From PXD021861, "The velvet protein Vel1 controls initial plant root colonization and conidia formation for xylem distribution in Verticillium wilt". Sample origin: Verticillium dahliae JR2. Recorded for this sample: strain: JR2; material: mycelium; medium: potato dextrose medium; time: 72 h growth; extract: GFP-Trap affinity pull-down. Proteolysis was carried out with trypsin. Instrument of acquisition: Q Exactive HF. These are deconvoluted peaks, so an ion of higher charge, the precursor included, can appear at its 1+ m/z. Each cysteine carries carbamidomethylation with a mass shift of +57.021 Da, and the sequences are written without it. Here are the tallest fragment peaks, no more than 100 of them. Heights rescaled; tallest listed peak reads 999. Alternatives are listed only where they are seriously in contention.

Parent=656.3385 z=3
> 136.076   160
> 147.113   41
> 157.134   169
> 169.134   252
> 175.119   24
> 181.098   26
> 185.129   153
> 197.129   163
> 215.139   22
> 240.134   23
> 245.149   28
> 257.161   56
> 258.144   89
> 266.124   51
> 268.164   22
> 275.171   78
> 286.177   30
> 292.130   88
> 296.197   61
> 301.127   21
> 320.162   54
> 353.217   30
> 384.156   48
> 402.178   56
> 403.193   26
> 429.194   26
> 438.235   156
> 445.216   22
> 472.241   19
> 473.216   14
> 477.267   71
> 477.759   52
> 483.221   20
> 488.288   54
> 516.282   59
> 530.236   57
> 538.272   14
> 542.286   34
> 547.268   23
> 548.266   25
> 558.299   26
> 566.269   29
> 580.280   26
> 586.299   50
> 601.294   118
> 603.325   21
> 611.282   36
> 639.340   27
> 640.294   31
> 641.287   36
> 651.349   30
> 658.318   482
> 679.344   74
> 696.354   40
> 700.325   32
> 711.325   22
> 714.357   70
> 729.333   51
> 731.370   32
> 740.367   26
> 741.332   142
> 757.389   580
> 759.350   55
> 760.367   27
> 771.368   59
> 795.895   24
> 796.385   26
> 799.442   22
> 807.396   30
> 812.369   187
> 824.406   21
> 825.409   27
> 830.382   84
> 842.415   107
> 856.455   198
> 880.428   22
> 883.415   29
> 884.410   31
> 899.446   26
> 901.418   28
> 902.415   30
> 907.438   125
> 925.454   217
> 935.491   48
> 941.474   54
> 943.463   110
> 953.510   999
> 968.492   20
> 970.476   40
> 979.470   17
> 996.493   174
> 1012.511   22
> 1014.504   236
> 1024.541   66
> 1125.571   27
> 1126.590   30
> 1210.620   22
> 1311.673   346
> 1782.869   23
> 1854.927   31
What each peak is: 147.11 y1+, 275.17 y2+, 438.24 y3+, 601.29 y4+, 658.32 y5+, 757.39 y6+, 856.46 y7+, 953.51 y8+, 1024.54 y9+, 1782.87 y15+, 185.13 b2+, 286.18 b3+, 586.30 b5+, 714.36 b6+, 842.42 b7+, 943.46 b8+, 472.24 b8++, 1014.50 b9+, 1210.62 b11+, 257.16 y2-H2O+, 258.14 y2-NH3+, 641.29 y5-NH3+, 740.37 y6-NH3+, 268.16 b3-H2O+, 696.35 b6-H2O+, 824.41 b7-H2O+, 925.45 b8-H2O+, 996.49 b9-H2O+, 547.27 b10-H2O++, 157.13 a2+, 169.13 PV-CO internal, 197.13 PV internal, 266.12 HQ internal, 292.13 YQ internal, 296.20 PVV internal, 301.13 YH internal, 320.16 VGY internal, 353.22 PVVG internal, 384.16 GYY internal, 402.18 TYH internal, 473.22 ATYH internal, 483.22 VGYY internal, 516.28 PVVGY internal, 530.24 TYHQ internal, 679.34 PVVGYY internal, 136.08 imm(Y)
Best candidate: LATYHQQTAPVVGYYQK
Match confidence: 99%
Calculated mass: 1965.9949 Da; Precursor mass error: -0.6 ppm; Bonds covered: 14 of 16; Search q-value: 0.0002; Residues the ladder does not order: L1-A2, Y4-H5